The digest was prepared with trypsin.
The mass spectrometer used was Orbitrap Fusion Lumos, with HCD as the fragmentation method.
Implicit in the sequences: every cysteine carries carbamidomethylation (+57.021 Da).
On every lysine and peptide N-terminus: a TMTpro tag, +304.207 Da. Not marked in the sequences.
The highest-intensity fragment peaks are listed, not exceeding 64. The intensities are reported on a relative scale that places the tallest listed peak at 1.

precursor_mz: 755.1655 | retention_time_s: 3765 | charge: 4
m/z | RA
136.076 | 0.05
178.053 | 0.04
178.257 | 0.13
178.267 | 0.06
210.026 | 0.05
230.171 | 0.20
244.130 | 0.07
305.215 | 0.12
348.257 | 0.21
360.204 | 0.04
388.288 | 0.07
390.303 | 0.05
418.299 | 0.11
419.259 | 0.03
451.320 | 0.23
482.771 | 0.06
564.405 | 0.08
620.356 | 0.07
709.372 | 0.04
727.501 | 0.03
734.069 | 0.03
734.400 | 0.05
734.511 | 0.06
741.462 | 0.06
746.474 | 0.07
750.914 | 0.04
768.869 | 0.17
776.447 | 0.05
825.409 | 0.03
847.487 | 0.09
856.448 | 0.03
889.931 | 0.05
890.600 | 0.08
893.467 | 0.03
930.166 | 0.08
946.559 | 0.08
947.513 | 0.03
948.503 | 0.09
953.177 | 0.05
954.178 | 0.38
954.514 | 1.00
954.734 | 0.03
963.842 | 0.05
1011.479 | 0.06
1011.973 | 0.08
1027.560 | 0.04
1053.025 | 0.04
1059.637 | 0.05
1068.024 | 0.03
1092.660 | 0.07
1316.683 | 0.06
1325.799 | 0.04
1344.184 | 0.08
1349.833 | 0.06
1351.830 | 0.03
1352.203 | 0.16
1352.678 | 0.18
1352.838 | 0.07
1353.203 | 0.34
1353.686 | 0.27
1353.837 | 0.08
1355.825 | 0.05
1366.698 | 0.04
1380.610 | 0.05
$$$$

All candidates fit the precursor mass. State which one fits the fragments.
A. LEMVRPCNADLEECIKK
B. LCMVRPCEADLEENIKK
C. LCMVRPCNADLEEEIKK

Best fit: B

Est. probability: 0.99
Assigned peaks: 305.215: whole tag, 390.303: a1, 418.299: b1, 451.320: y1, 482.771: b5²⁺, 709.372: b3, 741.462: y7²⁺, 750.914: precursor-NH3⁴⁺, 768.869: b10²⁺, 825.409: b11²⁺, 856.448: b16³⁺, 889.931: b12²⁺, 947.513: b5-NH3, 1011.479: b14²⁺, 1011.973: b14²⁺ isotope, 1027.560: y12²⁺, 1068.024: b15²⁺
Further peaks fit a co-eluting peptide: LSDGVAVLK (2+, m/z 755.48): 564.405: y2, 620.356: b3, 734.511: y4, 776.447: b5, 847.487: b6, 890.600: y6, 946.559: b7, 1059.637: b8, 1092.660: y8